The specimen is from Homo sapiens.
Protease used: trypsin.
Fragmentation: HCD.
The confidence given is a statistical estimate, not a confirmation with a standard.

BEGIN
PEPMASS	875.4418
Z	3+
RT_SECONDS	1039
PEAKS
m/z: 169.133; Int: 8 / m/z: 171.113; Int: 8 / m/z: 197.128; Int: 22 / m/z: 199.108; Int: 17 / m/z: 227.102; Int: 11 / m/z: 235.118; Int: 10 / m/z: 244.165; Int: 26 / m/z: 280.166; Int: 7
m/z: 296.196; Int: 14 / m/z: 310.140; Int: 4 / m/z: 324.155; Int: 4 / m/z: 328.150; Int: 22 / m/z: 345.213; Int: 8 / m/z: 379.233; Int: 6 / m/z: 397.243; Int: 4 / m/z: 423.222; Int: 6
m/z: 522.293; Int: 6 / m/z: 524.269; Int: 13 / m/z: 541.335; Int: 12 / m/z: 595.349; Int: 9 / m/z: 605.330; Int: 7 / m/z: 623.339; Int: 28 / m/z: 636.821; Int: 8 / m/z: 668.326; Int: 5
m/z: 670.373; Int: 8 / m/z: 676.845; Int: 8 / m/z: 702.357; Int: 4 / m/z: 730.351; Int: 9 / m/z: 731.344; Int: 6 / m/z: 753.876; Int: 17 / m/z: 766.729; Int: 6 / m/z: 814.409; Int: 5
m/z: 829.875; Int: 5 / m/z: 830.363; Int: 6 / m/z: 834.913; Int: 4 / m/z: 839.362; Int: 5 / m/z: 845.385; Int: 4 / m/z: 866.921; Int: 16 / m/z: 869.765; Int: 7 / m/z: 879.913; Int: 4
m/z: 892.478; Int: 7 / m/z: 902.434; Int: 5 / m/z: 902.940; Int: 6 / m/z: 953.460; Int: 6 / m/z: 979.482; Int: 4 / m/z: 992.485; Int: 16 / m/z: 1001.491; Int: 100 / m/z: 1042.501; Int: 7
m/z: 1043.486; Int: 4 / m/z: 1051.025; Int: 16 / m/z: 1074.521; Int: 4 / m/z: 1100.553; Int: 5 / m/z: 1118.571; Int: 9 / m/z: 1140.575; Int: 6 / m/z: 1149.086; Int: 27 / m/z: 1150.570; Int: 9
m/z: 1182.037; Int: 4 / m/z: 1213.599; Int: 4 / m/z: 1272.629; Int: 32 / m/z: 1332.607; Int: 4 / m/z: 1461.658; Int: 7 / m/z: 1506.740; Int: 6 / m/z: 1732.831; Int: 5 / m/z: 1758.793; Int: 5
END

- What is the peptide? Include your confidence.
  {"TPEPVVPTAPEPHPTTSTDQ[Deamidated]PVTPK": 0.99}

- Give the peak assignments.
  1001.491 -> y19++, 1272.629 -> y12+, 623.339 -> b6+, 1149.086 -> y22++, 244.165 -> y2+, 328.150 -> b3+, 197.128 -> internal PV, 753.876 -> y14++, 199.108 -> b2+, 992.485 -> y19-H2O++, 866.921 -> y16++, 1051.025 -> y20++, 296.196 -> internal PVV, 524.269 -> b5+, 541.335 -> y5+, 227.102 -> internal PE, 235.118 -> internal PH, 1118.571 -> b11+, 345.213 -> y3+, 670.373 -> y6+, 169.133 -> internal PV-CO, 171.113 -> a2+, 636.821 -> y12++, 676.845 -> b13++, 869.765 -> parent-NH3+++, 1042.501 -> b20++, 892.478 -> b9+, 605.330 -> b6-H2O+, 902.940 -> y17++ M+1, 1506.740 -> y14+, 522.293 -> internal PEPVV, 423.222 -> internal PEPV, 902.434 -> y17++, 1100.553 -> y21++, 1732.831 -> y16+, 310.140 -> b3-H2O+, 1213.599 -> y23++, 324.155 -> internal PEP, 1074.521 -> y10+, 397.243 -> internal VVPT